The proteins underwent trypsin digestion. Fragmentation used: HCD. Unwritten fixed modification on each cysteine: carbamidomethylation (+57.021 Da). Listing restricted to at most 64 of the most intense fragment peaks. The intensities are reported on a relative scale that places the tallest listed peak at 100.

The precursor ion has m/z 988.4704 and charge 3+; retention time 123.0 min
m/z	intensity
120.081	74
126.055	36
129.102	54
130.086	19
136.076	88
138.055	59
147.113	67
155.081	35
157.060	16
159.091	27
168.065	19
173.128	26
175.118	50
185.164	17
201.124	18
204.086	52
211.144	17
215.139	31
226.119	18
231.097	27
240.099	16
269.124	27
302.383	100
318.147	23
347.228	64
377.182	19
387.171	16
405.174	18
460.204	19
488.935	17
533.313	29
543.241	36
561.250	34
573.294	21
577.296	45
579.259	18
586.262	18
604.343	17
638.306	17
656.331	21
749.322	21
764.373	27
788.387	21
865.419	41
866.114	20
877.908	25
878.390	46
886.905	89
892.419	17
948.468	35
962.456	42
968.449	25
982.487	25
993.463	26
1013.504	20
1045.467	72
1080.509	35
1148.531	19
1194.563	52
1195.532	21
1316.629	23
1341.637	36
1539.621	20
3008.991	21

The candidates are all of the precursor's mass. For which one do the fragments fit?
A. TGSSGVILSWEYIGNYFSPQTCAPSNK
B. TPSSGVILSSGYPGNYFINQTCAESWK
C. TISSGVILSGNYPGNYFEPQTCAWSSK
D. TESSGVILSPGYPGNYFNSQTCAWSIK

D, namely TESSGVILSPGYPGNYFNSQTCAWSIK. Per candidate, the matched b and y ions number 1 for A, 1 for B, 2 for C and 15 for D.

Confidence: very high, 99%
Fragment matches: 120.081 -> immonium F, 129.102 -> y1-H2O+, 130.086 -> y1-NH3+, 136.076 -> immonium Y, 147.113 -> y1+, 155.081 -> internal-PG, 159.091 -> immonium W, 173.128 -> internal-LS-CO, 201.124 -> internal-LS, 231.097 -> b2+, 269.124 -> internal-PGN, 318.147 -> internal-PGY, 347.228 -> y3+, 405.174 -> internal-SPGY, 533.313 -> y4+, 543.241 -> b6-H2O+, 561.250 -> b6+, 579.259 -> internal-PGNYF, 586.262 -> internal-PGYPGN, 604.343 -> y5+, 656.331 -> b7-H2O+, 764.373 -> y6+, 865.419 -> y7+, 877.908 -> y15-H2O++, 878.390 -> y15-NH3++, 886.905 -> y15++, 968.449 -> y16++, 993.463 -> y8+, 1045.467 -> y18++, 1080.509 -> y9+, 1194.563 -> y10+, 1341.637 -> y11+